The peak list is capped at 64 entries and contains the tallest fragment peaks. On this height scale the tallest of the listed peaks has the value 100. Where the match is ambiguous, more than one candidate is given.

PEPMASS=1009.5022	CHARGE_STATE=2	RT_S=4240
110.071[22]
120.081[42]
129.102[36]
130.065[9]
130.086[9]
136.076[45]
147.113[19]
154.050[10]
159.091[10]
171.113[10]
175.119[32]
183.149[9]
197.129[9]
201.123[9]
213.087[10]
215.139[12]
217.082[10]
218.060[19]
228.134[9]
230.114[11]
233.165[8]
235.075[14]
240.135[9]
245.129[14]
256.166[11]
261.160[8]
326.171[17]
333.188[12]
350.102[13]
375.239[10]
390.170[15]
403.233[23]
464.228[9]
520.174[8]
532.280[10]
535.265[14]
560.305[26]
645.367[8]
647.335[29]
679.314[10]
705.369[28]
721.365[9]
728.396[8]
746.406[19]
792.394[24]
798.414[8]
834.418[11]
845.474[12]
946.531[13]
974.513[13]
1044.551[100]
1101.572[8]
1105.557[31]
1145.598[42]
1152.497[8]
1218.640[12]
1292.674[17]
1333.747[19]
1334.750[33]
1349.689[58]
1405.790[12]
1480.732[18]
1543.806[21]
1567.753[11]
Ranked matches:
- GC[Carbamidomethyl]LGSPDLIMEVVSPSSAAK (99%)
Modified residues: carbamidomethylation on C2 | Calculated mass: 2016.9860 Da | Share of listed intensity explained: 23% | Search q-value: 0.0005 | Neutral mass: 2016.990 Da
Fragment matches:
m/z 129.102: y1-H2O+
m/z 130.086: y1-NH3+
m/z 147.113: y1+
m/z 201.123: y2-NH3+
m/z 218.060: b2+
m/z 560.305: y6+
m/z 647.335: y7+
m/z 728.396: y8-H2O+
m/z 746.406: y8+
m/z 845.474: y9+
m/z 974.513: y10+
m/z 1105.557: y11+
m/z 1218.640: y12+
m/z 1543.806: y15+

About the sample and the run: Digestion: trypsin. Run on Orbitrap Exploris 480, fragmented with HCD.